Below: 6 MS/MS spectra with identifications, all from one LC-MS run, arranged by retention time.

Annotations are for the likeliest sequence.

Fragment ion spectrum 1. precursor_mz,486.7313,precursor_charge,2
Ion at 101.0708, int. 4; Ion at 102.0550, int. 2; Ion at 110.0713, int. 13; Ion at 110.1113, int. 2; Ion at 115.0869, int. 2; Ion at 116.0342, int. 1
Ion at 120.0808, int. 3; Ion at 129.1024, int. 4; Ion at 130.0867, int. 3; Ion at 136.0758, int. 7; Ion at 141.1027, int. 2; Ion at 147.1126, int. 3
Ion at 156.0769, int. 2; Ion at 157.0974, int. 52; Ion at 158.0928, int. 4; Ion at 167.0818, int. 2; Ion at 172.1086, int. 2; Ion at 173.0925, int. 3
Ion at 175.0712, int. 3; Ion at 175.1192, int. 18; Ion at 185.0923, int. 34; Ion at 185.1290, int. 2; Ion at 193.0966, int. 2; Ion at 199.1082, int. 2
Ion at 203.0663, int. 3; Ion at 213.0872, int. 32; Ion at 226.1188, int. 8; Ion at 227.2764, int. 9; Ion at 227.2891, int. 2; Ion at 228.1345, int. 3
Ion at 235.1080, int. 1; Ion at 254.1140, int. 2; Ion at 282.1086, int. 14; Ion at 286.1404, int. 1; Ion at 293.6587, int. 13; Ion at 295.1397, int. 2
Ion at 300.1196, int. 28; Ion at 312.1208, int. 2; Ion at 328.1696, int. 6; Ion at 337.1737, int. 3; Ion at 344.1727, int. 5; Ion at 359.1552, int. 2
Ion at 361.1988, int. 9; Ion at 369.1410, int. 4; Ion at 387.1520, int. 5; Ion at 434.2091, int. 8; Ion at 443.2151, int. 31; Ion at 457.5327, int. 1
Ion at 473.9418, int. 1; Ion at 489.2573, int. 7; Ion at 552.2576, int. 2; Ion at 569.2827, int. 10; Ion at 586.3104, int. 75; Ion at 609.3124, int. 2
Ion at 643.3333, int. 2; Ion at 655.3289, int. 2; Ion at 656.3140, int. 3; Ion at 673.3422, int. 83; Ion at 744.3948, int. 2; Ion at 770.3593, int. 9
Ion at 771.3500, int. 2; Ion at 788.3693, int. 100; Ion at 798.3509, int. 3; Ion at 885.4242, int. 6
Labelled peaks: 175.1192 (y1); 361.1988 (y2); 489.2573 (y3); 586.3104 (y4); 293.6587 (y4(2+)); 673.3422 (y5); 337.1737 (y5(2+)); 788.3693 (y6); 885.4242 (y7); 443.2151 (y7(2+)); 185.0923 (b2); 300.1196 (b3); 387.1520 (b4); 158.0928 (y1-NH3); 344.1727 (y2-NH3); 569.2827 (y4-NH3); 655.3289 (y5-H2O); 656.3140 (y5-NH3); 328.1696 (y5-H2O(2+)); 770.3593 (y6-H2O); 771.3500 (y6-NH3); 434.2091 (y7-H2O(2+)); 167.0818 (b2-H2O); 282.1086 (b3-H2O); 369.1410 (b4-H2O); 157.0974 (a2); 359.1552 (a4); 175.0712 (internal-DS-CO); 203.0663 (internal-DS); 213.0872 (internal-PD); 226.1188 (internal-PQ); 101.0708 (imm(Q))
Best match: SPDSPQWR
ID confidence: 0.99
Measured neutral mass: 971.448 Da

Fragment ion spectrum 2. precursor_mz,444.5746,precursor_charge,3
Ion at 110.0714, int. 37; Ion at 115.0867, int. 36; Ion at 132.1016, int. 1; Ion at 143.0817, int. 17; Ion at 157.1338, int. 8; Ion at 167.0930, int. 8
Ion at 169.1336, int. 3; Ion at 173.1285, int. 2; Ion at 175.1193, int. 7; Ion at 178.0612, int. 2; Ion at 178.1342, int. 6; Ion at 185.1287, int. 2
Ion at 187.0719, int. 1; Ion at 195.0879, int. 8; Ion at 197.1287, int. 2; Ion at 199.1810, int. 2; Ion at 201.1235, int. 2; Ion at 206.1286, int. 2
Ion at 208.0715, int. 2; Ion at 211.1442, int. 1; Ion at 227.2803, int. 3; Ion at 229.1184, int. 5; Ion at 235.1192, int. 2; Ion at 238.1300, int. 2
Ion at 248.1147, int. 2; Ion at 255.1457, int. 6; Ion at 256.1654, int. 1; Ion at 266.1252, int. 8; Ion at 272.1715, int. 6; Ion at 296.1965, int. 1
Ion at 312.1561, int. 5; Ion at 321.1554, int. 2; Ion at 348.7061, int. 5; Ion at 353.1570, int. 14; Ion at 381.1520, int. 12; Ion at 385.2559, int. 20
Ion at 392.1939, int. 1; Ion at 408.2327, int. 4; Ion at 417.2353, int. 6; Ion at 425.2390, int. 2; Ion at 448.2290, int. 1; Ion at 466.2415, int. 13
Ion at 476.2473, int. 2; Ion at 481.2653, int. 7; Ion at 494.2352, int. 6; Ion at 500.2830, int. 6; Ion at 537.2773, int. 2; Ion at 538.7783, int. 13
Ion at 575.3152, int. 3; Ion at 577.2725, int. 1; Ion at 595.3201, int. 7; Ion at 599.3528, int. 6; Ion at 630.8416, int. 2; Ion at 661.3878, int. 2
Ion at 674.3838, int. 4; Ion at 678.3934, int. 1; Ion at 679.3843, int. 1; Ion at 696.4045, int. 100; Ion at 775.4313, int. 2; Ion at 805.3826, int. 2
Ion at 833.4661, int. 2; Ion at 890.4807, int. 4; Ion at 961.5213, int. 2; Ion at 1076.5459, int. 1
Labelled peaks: 175.1193 (y1); 272.1715 (y2); 385.2559 (y3); 500.2830 (y4); 599.3528 (y5); 696.4045 (y6); 348.7061 (y6(2+)); 833.4661 (y7); 417.2353 (y7(2+)); 890.4807 (y8); 961.5213 (y9); 481.2653 (y9(2+)); 1076.5459 (y10); 538.7783 (y10(2+)); 595.3201 (y11(2+)); 630.8416 (y12(2+)); 143.0817 (b2); 256.1654 (b3); 255.1457 (y2-NH3); 678.3934 (y6-H2O); 679.3843 (y6-NH3); 408.2327 (y7-H2O(2+)); 115.0867 (a2); 157.1338 (internal-AL-CO); 167.0930 (internal-GH-CO); 169.1336 (internal-PV-CO); 185.1287 (internal-AL); 187.0719 (internal-DA); 195.0879 (internal-GH); 197.1287 (internal-PV); 201.1235 (internal-LD-CO); 211.1442 (internal-LP); 229.1184 (internal-LD); 235.1192 (internal-HP); 266.1252 (internal-AGH); 312.1561 (internal-PVD); 381.1520 (internal-DAGH); 425.2390 (internal-PVDL); 110.0714 (imm(H))
Best match: AALDAGHPVDLPR
ID confidence: 0.99
Measured neutral mass: 1330.702 Da

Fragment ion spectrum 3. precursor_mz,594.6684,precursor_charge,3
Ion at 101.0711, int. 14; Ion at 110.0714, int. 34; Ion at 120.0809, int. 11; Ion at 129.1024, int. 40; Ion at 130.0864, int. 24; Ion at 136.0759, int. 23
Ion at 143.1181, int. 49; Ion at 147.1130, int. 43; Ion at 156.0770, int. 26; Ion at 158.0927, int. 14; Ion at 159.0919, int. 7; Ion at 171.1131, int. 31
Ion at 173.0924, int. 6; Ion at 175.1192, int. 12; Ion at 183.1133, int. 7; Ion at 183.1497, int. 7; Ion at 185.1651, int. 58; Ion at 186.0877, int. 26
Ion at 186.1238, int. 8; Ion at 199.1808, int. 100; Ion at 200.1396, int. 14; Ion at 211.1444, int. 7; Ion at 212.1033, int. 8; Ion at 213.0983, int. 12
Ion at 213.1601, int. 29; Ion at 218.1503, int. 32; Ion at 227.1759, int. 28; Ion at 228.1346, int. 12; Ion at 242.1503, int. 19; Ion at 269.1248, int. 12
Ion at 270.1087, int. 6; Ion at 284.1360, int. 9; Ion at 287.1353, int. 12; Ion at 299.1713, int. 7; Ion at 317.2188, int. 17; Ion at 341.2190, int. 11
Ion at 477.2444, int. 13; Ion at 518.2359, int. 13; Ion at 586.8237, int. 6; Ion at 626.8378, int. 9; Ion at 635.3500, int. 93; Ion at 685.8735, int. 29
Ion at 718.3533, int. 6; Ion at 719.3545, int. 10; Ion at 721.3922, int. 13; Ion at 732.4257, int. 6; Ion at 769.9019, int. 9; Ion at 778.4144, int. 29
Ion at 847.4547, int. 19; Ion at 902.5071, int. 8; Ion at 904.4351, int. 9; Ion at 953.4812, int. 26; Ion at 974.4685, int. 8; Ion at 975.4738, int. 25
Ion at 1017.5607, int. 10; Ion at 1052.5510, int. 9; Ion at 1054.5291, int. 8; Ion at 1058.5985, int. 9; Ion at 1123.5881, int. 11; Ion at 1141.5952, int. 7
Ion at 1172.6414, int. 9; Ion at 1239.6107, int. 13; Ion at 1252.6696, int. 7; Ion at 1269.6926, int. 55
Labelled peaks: 147.1130 (y1); 218.1503 (y2); 317.2188 (y3); 902.5071 (y8); 1058.5985 (y10); 1172.6414 (y11); 586.8237 (y11(2+)); 1269.6926 (y12); 635.3500 (y12(2+)); 685.8735 (y13(2+)); 721.3922 (y14(2+)); 778.4144 (y15(2+)); 227.1759 (b2); 341.2190 (b3); 129.1024 (y1-H2O); 130.0864 (y1-NH3); 200.1396 (y2-H2O); 1252.6696 (y12-NH3); 626.8378 (y12-NH3(2+)); 769.9019 (y15-NH3(2+)); 199.1808 (a2); 143.1181 (internal-VA-CO); 158.0927 (internal-NA-CO); 171.1131 (internal-VA); 173.0924 (internal-AT); 185.1651 (internal-VI-CO); 186.0877 (internal-NA); 212.1033 (internal-PN); 213.1601 (internal-VI); 228.1346 (internal-LN); 269.1248 (internal-PNG); 287.1353 (internal-NAT); 299.1713 (internal-LNA)
Best match: LLNATPNGVIRNSDVAK
ID confidence: 0.99
Measured neutral mass: 1780.983 Da

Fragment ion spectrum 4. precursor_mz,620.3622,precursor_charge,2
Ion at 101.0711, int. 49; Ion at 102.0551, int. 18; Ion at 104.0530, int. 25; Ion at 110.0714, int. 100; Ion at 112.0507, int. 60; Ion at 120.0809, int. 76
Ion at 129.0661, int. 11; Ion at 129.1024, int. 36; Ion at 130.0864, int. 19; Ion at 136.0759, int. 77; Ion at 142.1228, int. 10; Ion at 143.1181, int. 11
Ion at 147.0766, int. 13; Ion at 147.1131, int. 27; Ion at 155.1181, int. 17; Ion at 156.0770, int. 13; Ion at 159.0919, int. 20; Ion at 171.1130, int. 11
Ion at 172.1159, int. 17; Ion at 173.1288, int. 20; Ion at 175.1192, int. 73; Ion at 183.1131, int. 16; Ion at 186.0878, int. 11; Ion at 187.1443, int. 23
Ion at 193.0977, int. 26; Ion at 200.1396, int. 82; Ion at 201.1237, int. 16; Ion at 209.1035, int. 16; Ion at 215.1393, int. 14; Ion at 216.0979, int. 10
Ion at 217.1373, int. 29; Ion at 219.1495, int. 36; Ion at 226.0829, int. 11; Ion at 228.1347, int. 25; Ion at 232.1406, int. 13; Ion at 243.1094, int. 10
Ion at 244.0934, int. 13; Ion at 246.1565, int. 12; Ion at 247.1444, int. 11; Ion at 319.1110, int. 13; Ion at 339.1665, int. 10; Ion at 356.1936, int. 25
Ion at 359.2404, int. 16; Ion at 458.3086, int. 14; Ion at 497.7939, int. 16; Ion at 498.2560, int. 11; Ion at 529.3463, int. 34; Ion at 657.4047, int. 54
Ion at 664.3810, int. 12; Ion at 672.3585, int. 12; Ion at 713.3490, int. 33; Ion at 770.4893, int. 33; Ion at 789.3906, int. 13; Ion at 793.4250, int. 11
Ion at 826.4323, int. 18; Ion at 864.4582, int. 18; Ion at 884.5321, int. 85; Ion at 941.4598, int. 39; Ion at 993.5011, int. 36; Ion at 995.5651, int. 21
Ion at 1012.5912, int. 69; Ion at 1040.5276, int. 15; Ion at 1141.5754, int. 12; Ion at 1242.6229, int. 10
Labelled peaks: 175.1192 (y1); 246.1565 (y2); 359.2404 (y3); 458.3086 (y4); 529.3463 (y5); 657.4047 (y6); 770.4893 (y7); 884.5321 (y8); 1012.5912 (y9); 228.1347 (b2); 356.1936 (b3); 995.5651 (y9-NH3); 339.1665 (b3-NH3); 864.4582 (b8-NH3); 200.1396 (a2); 101.0711 (imm(Q))
Best match: NLQNLQAVLAR
ID confidence: 0.99
Measured neutral mass: 1238.710 Da

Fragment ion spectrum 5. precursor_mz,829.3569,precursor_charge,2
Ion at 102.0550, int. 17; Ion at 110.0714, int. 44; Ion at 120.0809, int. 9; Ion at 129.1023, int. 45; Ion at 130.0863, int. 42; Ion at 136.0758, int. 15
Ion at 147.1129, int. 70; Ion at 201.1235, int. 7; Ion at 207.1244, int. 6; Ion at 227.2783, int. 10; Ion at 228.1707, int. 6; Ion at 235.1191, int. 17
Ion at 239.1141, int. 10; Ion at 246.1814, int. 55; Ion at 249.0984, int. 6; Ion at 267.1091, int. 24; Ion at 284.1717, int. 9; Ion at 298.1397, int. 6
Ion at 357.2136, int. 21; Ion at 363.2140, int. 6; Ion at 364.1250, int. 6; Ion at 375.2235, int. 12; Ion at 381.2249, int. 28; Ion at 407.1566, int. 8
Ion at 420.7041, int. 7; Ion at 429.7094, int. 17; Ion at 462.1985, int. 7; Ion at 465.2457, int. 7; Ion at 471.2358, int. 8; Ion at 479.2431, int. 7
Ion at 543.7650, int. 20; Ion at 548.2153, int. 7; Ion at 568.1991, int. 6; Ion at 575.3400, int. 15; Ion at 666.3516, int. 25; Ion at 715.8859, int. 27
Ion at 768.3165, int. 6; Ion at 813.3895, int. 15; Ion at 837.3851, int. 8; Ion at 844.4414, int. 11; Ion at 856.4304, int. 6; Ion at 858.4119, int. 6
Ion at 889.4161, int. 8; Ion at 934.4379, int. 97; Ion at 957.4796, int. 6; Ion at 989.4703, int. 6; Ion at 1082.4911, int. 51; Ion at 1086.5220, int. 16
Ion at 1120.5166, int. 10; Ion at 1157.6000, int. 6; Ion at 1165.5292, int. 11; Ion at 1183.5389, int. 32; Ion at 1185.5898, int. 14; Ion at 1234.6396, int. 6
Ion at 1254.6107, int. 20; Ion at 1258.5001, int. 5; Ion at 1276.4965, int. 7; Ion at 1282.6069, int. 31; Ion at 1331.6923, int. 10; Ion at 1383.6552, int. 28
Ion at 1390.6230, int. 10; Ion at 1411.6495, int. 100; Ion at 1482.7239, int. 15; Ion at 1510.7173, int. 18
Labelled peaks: 837.3851 (y9); 934.4379 (y10); 1120.5166 (y11); 407.1566 (b4); 136.0758 (imm(Y))
Best match: AGYDMWPGPYGSGGSR
ID confidence: 0.90
Measured neutral mass: 1656.699 Da

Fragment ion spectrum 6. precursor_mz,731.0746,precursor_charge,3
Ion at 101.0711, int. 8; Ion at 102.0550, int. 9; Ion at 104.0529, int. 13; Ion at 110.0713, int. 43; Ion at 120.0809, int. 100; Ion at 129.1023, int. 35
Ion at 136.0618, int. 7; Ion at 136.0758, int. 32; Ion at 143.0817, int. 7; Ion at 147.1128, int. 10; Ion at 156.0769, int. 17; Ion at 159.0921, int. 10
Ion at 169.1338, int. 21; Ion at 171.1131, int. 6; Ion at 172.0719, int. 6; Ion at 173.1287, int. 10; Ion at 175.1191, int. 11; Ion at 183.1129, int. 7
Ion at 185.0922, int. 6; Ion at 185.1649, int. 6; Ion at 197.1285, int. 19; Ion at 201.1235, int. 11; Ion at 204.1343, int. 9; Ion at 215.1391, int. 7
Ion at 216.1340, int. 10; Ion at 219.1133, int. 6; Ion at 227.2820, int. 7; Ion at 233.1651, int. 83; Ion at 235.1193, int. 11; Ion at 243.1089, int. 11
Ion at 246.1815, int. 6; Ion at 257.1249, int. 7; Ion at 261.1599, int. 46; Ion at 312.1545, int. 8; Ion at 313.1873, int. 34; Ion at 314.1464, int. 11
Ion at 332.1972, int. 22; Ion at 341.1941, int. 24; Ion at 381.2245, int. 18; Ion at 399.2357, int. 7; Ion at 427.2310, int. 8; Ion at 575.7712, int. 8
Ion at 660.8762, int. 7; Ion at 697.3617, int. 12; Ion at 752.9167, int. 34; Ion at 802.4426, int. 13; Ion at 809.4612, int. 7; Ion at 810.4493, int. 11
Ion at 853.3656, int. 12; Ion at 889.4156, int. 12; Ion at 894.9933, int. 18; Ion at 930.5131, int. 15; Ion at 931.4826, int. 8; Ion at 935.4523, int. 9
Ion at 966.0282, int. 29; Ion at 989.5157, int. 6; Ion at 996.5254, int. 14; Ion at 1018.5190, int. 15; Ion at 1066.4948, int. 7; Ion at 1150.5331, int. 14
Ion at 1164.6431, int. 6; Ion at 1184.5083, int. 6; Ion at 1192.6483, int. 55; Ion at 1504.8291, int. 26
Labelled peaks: 147.1128 (y1); 204.1343 (y2); 341.1941 (y3); 697.3617 (y6); 810.4493 (y7); 996.5254 (y8); 1192.6483 (y10); 660.8762 (y11(2+)); 1504.8291 (y13); 752.9167 (y13(2+)); 809.4612 (y14(2+)); 894.9933 (y16(2+)); 930.5131 (y17(2+)); 966.0282 (y18(2+)); 261.1599 (b2); 332.1972 (b3); 129.1023 (y1-H2O); 233.1651 (a2); 143.0817 (internal-AA); 169.1338 (internal-PV-CO); 172.0719 (internal-GN); 185.0922 (internal-PS); 197.1285 (internal-PV); 216.1340 (internal-SK); 219.1133 (internal-FA); 243.1089 (internal-AGN); 313.1873 (internal-PSK); 314.1464 (internal-AAGN); 101.0711 (imm(Q)); 102.0550 (imm(E)); 110.0713 (imm(H)); 120.0809 (imm(F)); 159.0921 (imm(W))
Best match: LFAAGNLPSKPVWLEQVHGK
ID confidence: 0.99
Measured neutral mass: 2190.202 Da

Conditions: Digestion was done with trypsin. The experiment used HCD for fragmentation.